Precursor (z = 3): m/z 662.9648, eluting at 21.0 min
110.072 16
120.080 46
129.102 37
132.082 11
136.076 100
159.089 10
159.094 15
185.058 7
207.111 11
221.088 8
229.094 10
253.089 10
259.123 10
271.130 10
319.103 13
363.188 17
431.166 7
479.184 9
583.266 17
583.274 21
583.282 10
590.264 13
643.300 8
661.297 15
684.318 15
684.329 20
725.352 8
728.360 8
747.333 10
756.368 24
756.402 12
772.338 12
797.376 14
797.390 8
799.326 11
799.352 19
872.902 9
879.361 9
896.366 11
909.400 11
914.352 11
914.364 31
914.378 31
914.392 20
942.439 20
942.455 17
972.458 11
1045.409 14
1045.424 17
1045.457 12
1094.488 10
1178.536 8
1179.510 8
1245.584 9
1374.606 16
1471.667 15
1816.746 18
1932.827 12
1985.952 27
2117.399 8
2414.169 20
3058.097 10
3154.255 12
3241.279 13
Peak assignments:
y3: 363.188
y5: 583.274
y6: 684.318
y7: 799.352
y8: 914.378
y9: 1045.409
y14: 1816.746
b6: 756.368
b7: 942.455
y1-H2O: 129.102
y8-H2O: 896.366
Y immonium: 136.076
W immonium: 159.094
Likeliest peptide: GLYKMYWMDDTGYSEK
Conf.: 0.99
Modifications: none | Chemical formula: C90H127N19O28S2 | Calculated monoisotopic mass: 1985.8539 Da | Error: +9.4 ppm | Bond coverage: 8 of 15 | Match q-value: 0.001 | Taxon: Homo sapiens | Precursor neutral mass: 1985.873 Da | Residues the ladder does not order: G1-L2, Y3-Y6, G12-Y13, S14-K16

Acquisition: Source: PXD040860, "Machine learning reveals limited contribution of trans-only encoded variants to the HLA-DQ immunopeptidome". The origin of the sample is Homo sapiens. Sample details: run type: fraction series; strain: IHW09061; material: HLA-homozygous B lymphoblastoid cells; medium: RPMI with 15% fetal bovine serum and sodium pyruvate; extract: HLA-DQ-bound peptides (SPVL3 antibody affinity eluate); fraction: RP-HPLC fraction 23. These peptides were analyzed without prior protease digestion. Data acquired on TripleTOF 5600.